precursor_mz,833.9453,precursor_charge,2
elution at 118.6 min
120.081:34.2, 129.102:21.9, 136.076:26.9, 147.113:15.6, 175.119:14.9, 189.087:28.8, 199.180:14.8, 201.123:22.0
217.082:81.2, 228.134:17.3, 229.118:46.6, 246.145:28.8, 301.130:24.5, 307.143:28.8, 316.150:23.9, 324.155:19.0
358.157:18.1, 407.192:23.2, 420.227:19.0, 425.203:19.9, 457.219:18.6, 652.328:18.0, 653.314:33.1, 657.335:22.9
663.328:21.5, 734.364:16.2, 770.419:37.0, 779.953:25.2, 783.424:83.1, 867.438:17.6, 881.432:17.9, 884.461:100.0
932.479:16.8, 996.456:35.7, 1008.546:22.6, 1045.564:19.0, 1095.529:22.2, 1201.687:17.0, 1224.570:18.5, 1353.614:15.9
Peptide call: YHGVSLLNPPETLNL, 99%
PTMs: none
Formula: C76H119N19O23
Calculated mass: 1665.8726 Da
Backbone bonds with an ion: 6 of 14
Protein: Cyclin-A2 (CCNA2, P20248)
Position in protein: 418-432
Taxon: Homo sapiens
Residues whose order the peaks leave open: Y1-H2, G3-V4, S5-L6, P9-L13, N14-L15
Ion assignments: y2 = 246.145, y7 = 783.424, b2 = 301.130, b4 = 457.219, b6 = 657.335, b7 = 770.419, b8 = 884.461, y2-18 = 228.134, y2-17 = 229.118, b8-17 = 867.438, internal-PPE = 324.155, internal-PPET = 425.203, internal-PPETLN = 652.328, immonium Y = 136.076
Likely interfering peptide: SEVEEVDFAGWLC[Carbamidomethyl]K, charge 2, m/z 834.88; its peaks: y1 = 147.113, b2 = 217.082, y2 = 307.143, b3 = 316.150, y3 = 420.227, y5 = 663.328, y6 = 734.364, y7 = 881.432, y8 = 996.456, y9 = 1095.529, y10 = 1224.570, y11 = 1353.614

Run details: Source species: Homo sapiens. Experimental condition: strain: MOLM-14; material: cells; genotype: NRAS G12C; extract: multiplexed kinase inhibitor bead enrichment. Cleavage enzyme: trypsin. These are HCD spectra acquired on Q Exactive HF.